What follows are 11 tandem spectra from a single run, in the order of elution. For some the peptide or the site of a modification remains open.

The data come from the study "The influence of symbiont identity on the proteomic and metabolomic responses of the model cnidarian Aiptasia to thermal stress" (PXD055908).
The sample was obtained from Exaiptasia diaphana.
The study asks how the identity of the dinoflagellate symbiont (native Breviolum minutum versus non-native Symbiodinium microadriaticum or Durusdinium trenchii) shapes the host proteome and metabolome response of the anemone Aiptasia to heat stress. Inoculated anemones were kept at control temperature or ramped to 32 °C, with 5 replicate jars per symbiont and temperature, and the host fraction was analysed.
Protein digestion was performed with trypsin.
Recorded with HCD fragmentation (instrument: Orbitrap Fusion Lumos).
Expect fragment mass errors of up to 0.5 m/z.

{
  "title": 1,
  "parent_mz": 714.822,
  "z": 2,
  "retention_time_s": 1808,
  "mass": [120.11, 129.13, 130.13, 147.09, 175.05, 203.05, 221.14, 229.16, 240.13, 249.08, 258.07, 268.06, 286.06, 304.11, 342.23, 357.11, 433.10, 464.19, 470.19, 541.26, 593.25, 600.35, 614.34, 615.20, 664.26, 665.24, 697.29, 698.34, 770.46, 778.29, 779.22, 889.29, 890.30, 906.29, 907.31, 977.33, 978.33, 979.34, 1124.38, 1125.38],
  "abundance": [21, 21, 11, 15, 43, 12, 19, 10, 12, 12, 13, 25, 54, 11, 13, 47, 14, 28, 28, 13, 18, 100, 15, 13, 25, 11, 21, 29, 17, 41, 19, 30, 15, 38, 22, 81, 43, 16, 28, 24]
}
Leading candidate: DSTFAQNAESTEK with an M+1 precursor (confident)
Formula: C58H90N16O26
Calculated mass: 1426.6212 Da
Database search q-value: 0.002
Precursor neutral mass: 1427.629 Da (M+1 peak)
Peak labels: 120.11 is Imm-F, 129.13 is y1-H2O, 147.09 is y1, 175.05 is a2, 203.05 is b2, 258.07 is y2-H2O, 286.06 is b3-H2O, 304.11 is b3, 433.10 is b4-H2O, 464.19 is y4, 593.25 is y5, 664.26 is y6, 665.24 is y6+i, 778.29 is y7, 779.22 is y7+i, 889.29 is y8-NH3, 890.30 is y8-NH3+i, 906.29 is y8, 907.31 is y8+i, 977.33 is y9, 978.33 is y9+i, 1124.38 is y10, 1125.38 is y10+i

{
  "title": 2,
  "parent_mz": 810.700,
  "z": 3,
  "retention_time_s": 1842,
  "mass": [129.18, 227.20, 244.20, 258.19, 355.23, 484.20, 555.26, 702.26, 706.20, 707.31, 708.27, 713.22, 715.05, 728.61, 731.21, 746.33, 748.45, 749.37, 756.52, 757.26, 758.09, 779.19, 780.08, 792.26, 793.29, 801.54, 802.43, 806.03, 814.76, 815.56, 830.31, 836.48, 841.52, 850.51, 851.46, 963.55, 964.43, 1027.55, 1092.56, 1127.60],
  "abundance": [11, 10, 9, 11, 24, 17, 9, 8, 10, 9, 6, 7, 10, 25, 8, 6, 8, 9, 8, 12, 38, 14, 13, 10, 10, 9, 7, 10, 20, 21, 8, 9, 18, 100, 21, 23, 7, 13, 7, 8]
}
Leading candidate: KEGEEEKPAEATEEAAPEQEAAS (probable)
Formula: C99H156N26O45
Calculated mass: 2429.0718 Da
Precursor neutral mass: 2429.078 Da
Specificity: one end was not made by the enzyme
Peak labels: 258.19 is b2, 555.26 is b5-H2O, 702.26 is b6, 713.22 is y7-H2O, 715.05 is b13^2, 728.61 is b20^3, 731.21 is y7, 779.19 is b14^2, 806.03 is b15-H2O^2, 814.76 is b15^2, 830.31 is b7, 841.52 is b16-H2O^2, 850.51 is b16^2, 963.55 is b18^2, 1027.55 is b19^2

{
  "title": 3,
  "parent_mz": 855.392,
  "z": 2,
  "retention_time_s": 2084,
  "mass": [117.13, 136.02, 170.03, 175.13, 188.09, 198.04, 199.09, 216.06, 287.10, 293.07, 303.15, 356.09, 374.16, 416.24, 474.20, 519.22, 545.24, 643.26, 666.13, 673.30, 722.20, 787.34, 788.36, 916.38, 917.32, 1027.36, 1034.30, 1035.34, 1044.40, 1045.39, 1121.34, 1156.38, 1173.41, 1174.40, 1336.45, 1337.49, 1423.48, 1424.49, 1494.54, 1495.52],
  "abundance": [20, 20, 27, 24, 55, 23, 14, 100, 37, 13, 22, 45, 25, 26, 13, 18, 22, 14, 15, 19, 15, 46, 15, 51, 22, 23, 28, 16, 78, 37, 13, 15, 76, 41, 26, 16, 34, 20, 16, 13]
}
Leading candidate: [Carbamidomethyl]-SAASYEQENQELQR (likely)
Precursor neutral mass: 1708.769 Da
Peak labels: 117.13 is a1, 136.02 is Imm-Y, 175.13 is y1, 188.09 is a2, 198.04 is b2-H2O, 216.06 is b2, 287.10 is b3, 303.15 is y2, 356.09 is b4-H2O, 374.16 is b4, 416.24 is y3, 519.22 is b5-H2O, 545.24 is y4, 666.13 is b6, 673.30 is y5, 787.34 is y6, 788.36 is y6+i, 916.38 is y7, 917.32 is y7+i, 1027.36 is y8-NH3, 1044.40 is y8, 1045.39 is y8+i, 1156.38 is y9-NH3, 1173.41 is y9, 1174.40 is y9+i, 1336.45 is y10, 1337.49 is y10+i, 1423.48 is y11, 1424.49 is y11+i, 1494.54 is y12, 1495.52 is y12+i

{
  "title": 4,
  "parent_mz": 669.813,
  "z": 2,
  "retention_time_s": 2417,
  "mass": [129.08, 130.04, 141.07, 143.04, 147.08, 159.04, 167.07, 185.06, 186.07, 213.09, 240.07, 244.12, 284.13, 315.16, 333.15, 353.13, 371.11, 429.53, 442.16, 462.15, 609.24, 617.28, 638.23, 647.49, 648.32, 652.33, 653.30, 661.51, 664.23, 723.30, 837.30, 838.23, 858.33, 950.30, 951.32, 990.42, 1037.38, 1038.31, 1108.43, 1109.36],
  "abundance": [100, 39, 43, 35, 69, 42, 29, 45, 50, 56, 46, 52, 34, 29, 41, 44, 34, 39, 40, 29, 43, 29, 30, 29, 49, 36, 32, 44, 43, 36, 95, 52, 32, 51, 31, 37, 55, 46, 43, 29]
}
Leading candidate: ETASLNNFEE[Carbamidomethyl]K (likely)
Precursor neutral mass: 1337.611 Da
Peak labels: 129.08 is y1-H2O, 147.08 is y1, 213.09 is b2-H2O, 284.13 is b3-H2O, 315.16 is y2-H2O, 333.15 is y2, 371.11 is b4-H2O, 462.15 is y3, 609.24 is y4, 723.30 is y5, 837.30 is y6, 838.23 is y6+i, 950.30 is y7, 951.32 is y7+i, 1037.38 is y8, 1038.31 is y8+i, 1108.43 is y9, 1109.36 is y9+i

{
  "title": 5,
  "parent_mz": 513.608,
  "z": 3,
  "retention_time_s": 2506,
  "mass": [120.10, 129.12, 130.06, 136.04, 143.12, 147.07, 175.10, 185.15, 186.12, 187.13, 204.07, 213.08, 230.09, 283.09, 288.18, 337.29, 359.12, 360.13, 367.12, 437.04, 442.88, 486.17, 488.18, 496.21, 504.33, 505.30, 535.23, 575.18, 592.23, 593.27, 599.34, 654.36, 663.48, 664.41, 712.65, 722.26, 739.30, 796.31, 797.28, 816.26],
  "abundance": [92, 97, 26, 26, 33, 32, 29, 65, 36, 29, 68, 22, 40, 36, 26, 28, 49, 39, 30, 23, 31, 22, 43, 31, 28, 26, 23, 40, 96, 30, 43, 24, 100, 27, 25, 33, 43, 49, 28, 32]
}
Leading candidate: LVKDFFDGKEPSR with an M+1 precursor (confident)
Formula: C70H108N18O21
Calculated mass: 1536.7936 Da
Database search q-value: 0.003
Precursor neutral mass: 1537.802 Da (M+1 peak)
Peak labels: 120.10 is Imm-F, 175.10 is y1, 185.15 is a2, 213.08 is b2, 337.29 is y6^2, 359.12 is y3, 367.12 is b6-NH3^2 or b6-H2O^2, 442.88 is y11^3, 488.18 is y4, 599.34 is y10^2, 654.36 is y11-H2O^2, 663.48 is y11^2, 712.65 is y12^2

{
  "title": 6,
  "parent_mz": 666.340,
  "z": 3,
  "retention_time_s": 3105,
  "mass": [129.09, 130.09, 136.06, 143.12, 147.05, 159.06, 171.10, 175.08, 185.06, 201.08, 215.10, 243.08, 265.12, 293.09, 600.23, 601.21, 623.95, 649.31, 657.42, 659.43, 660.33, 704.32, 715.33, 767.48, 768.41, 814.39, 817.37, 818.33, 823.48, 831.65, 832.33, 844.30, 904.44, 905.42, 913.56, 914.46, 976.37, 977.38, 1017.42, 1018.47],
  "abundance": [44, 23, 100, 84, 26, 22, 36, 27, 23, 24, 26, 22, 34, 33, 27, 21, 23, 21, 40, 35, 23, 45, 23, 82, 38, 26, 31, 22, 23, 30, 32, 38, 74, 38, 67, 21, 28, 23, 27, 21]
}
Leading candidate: AVYESEANDLSLSSNKLR with an M+1 precursor (confident)
Formula: C84H138N24O32
Calculated mass: 1994.9909 Da
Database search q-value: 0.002
Precursor neutral mass: 1995.998 Da (M+1 peak)
Peak labels: 136.06 is Imm-Y, 143.12 is a2, 171.10 is b2, 175.08 is y1, 600.23 is y5-NH3, 623.95 is y11^2, 659.43 is y12^2, 704.32 is y6, 715.33 is y13-NH3^2 or y13-H2O^2, 767.48 is y14^2, 817.37 is y7, 832.33 is y15^2, 904.44 is y8, 905.42 is y8+i, 913.56 is y16^2, 1017.42 is y9, 1018.47 is y9+i

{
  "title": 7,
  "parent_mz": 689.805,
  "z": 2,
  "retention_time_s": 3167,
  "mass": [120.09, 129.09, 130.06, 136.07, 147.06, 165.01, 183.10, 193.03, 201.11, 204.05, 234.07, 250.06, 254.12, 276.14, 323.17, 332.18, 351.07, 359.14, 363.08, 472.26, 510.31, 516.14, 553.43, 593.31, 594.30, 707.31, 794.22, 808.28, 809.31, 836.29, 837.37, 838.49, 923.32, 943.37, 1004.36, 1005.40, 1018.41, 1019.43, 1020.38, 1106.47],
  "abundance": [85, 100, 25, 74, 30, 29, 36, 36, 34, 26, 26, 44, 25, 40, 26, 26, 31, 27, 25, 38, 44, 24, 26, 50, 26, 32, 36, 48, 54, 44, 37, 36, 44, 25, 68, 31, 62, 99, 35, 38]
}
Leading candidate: YGSFSDGAPFDSK with an M+1 precursor (confident)
Formula: C62H84N14O22
Calculated mass: 1376.5885 Da
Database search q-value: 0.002
Precursor neutral mass: 1377.595 Da (M+1 peak)
Peak labels: 120.09 is Imm-F, 129.09 is y1-H2O, 147.06 is y1, 193.03 is a2, 204.05 is b2-NH3, 234.07 is y2, 332.18 is y3-NH3, 593.31 is y5, 836.29 is y8, 923.32 is y9

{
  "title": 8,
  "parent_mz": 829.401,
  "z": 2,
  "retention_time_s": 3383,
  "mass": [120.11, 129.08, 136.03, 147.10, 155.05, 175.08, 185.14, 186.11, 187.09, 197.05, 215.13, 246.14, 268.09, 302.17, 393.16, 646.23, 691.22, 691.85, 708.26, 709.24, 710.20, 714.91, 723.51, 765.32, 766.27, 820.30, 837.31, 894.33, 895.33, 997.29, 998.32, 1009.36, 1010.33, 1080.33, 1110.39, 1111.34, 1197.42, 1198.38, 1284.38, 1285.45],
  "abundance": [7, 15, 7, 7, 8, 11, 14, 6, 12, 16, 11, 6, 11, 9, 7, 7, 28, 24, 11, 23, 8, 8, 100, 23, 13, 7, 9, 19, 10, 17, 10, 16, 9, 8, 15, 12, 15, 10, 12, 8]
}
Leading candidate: ITASSSTDEGPAFFAR with an M+1 precursor (confident)
Formula: C72H109N19O26
Calculated mass: 1655.7791 Da
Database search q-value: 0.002
Precursor neutral mass: 1656.787 Da (M+1 peak)
Peak labels: 120.11 is Imm-F, 175.08 is y1, 187.09 is a2, 197.05 is b2-H2O, 215.13 is b2, 246.14 is y2, 268.09 is b3-H2O, 393.16 is y3, 691.22 is y6-NH3, 708.26 is y6, 765.32 is y7, 766.27 is y7+i, 894.33 is y8, 895.33 is y8+i, 1009.36 is y9, 1010.33 is y9+i, 1110.39 is y10, 1111.34 is y10+i, 1197.42 is y11, 1198.38 is y11+i, 1284.38 is y12, 1285.45 is y12+i

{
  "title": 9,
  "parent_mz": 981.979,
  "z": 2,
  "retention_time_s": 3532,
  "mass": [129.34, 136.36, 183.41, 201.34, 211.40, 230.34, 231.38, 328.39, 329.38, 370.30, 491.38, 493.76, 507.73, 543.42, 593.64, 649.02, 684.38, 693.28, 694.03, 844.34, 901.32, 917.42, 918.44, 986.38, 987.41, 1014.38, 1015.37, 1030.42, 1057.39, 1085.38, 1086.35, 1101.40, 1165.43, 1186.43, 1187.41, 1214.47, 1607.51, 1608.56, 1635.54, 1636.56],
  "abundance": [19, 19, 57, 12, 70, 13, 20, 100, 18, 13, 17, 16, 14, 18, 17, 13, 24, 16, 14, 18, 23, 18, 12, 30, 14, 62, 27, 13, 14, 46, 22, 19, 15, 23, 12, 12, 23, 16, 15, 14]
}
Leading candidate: [Carbamidomethyl]-NRNNQC[Carbamidomethyl]GIATQASYPLV (possible)
Precursor neutral mass: 1961.943 Da
Peak labels: 231.38 is y2, 328.39 is y3 or b2, 491.38 is y4, 507.73 is b8^2, 543.42 is b9^2, 684.38 is b5, 693.28 is b12^2, 844.34 is b6, 901.32 is b7, 1014.38 is b8, 1015.37 is b8+i, 1085.38 is b9, 1086.35 is b9+i, 1186.43 is b10, 1187.41 is b10+i, 1635.54 is b14 or y15

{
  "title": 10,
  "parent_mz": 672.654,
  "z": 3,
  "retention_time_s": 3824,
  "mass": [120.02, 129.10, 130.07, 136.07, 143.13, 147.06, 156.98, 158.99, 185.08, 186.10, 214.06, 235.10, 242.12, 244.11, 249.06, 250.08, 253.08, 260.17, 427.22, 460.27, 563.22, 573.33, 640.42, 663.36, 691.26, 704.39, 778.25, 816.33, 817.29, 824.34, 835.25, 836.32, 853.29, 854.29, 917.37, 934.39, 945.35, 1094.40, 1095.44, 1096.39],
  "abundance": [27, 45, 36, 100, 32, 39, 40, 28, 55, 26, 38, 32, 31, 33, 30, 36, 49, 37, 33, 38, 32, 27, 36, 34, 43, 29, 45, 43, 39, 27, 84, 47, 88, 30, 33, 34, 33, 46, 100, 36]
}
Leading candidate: TPVEFFSGSEVGSGAADTTR with an M+1 precursor (probable)
Formula: C86H131N23O33
Calculated mass: 2013.9280 Da
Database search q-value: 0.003
Precursor neutral mass: 2014.940 Da (M+1 peak)
Peak labels: 120.02 is Imm-F, 156.98 is y1-H2O, 427.22 is b4, 563.22 is y5, 691.26 is y7, 778.25 is y8, 835.25 is y9, 836.32 is y9+i, 934.39 is y10

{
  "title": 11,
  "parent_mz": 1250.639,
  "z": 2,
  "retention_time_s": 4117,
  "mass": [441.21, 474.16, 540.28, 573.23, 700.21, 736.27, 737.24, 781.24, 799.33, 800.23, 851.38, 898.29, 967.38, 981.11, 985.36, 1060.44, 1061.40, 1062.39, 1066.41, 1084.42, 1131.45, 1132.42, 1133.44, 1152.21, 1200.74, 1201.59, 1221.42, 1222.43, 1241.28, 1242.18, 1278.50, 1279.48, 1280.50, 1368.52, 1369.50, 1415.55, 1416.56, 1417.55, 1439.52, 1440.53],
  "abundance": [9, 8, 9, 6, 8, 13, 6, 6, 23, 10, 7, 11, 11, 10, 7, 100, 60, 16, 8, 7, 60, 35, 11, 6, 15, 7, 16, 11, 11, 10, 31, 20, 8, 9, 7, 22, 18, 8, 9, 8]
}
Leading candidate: VPTLEGSDVSVHFAPGAVYVNNAR with an M+1 precursor (confident)
Formula: C111H171N31O35
Calculated mass: 2498.2554 Da
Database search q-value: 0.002
Precursor neutral mass: 2499.263 Da (M+1 peak)
Peak labels: 474.16 is y4, 540.28 is b5, 573.23 is y5, 736.27 is y6, 737.24 is y6+i, 781.24 is b8-H2O, 799.33 is b8, 800.23 is b8+i, 851.38 is y16^2, 898.29 is b9, 967.38 is b10-H2O, 985.36 is b10, 1060.44 is y10, 1061.40 is y10+i, 1066.41 is b11-H2O, 1084.42 is b11, 1131.45 is y11, 1132.42 is y11+i, 1152.21 is y22^2, 1200.74 is y23^2, 1221.42 is b12, 1222.43 is b12+i, 1241.28 is prec-H2O^2, 1278.50 is y12, 1279.48 is y12+i, 1368.52 is b13, 1369.50 is b13+i, 1415.55 is y13, 1416.56 is y13+i, 1439.52 is b14, 1440.53 is b14+i